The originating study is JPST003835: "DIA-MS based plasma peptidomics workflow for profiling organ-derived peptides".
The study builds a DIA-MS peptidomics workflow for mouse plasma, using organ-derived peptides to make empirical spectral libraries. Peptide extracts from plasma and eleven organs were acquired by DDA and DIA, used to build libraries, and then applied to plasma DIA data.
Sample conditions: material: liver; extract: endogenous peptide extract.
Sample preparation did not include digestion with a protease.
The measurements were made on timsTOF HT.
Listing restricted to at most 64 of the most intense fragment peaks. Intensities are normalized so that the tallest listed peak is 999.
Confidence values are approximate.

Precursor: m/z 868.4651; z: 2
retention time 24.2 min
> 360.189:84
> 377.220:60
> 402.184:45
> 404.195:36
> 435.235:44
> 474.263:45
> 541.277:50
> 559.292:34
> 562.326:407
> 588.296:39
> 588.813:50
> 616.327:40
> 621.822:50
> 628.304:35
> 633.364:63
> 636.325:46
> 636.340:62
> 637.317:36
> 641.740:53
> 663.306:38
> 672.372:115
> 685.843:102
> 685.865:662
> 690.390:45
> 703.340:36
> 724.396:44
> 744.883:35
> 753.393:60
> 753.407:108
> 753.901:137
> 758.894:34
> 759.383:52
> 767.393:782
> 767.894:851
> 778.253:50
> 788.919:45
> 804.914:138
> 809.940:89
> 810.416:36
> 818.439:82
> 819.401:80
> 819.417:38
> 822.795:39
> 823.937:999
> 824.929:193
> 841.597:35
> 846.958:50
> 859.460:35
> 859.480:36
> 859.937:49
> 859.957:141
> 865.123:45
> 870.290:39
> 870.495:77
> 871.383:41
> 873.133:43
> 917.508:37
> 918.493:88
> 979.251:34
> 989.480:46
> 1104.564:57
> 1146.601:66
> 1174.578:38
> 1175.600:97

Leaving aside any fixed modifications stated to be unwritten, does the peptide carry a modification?
No modification to report.

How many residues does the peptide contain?
17 residues.

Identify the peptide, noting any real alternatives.
KGNYAERVGAGAPVYLA
Certainty: firm, 99%

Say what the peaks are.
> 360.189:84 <n/a>
> 377.220:60 <n/a>
> 402.184:45 <n/a>
> 404.195:36 <n/a>
> 435.235:44 <n/a>
> 474.263:45 <n/a>
> 541.277:50 <n/a>
> 559.292:34 <n/a>
> 562.326:407 <y5>
> 588.296:39 <n/a>
> 588.813:50 <n/a>
> 616.327:40 <n/a>
> 621.822:50 <n/a>
> 628.304:35 <n/a>
> 633.364:63 <y6>
> 636.325:46 <b13++>
> 636.340:62 <n/a>
> 637.317:36 <n/a>
> 641.740:53 <n/a>
> 663.306:38 <b6>
> 672.372:115 <n/a>
> 685.843:102 <n/a>
> 685.865:662 <b14++>
> 690.390:45 <y7>
> 703.340:36 <n/a>
> 724.396:44 <n/a>
> 744.883:35 <n/a>
> 753.393:60 <n/a>
> 753.407:108 <n/a>
> 753.901:137 <n/a>
> 758.894:34 <b15-NH3++>
> 759.383:52 <n/a>
> 767.393:782 <b15++>
> 767.894:851 <b15++ isotope>
> 778.253:50 <n/a>
> 788.919:45 <n/a>
> 804.914:138 <n/a>
> 809.940:89 <n/a>
> 810.416:36 <n/a>
> 818.439:82 <y9>
> 819.401:80 <n/a>
> 819.417:38 <b7>
> 822.795:39 <n/a>
> 823.937:999 <b16++>
> 824.929:193 <n/a>
> 841.597:35 <n/a>
> 846.958:50 <n/a>
> 859.460:35 <parent-H2O++>
> 859.480:36 <n/a>
> 859.937:49 <parent-NH3++>
> 859.957:141 <n/a>
> 865.123:45 <n/a>
> 870.290:39 <n/a>
> 870.495:77 <n/a>
> 871.383:41 <n/a>
> 873.133:43 <n/a>
> 917.508:37 <y10>
> 918.493:88 <b8>
> 979.251:34 <n/a>
> 989.480:46 <n/a>
> 1104.564:57 <n/a>
> 1146.601:66 <a12>
> 1174.578:38 <b12>
> 1175.600:97 <n/a>

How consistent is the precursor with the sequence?
A theoretical m/z of 868.4599 puts the error at +5.9 ppm.

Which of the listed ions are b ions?
b6, b7, b8, b12, b13, b14, b15 and b16.